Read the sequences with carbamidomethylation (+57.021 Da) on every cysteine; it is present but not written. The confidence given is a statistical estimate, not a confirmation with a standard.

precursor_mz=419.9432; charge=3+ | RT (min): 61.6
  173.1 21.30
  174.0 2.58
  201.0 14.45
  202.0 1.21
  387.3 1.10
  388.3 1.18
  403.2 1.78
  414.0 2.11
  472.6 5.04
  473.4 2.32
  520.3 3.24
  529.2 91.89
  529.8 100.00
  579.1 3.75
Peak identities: a2 = 173.1, b2 = 201.0, y3 = 388.3, y9++ = 472.6, y10-H2O++ = 520.3, y10++ = 529.8, y11++ = 579.1
Proposed sequence: TVLTALGTILKK (prob. 0.90)
Chemical formula: C58H108N14O16 | Calculated monoisotopic mass: 1256.8068 Da | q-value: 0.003

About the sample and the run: Digestion of the proteins employed trypsin. Note that fragmentation was by CID. Fragments were measured at unit resolution, so match them within 0.5 m/z.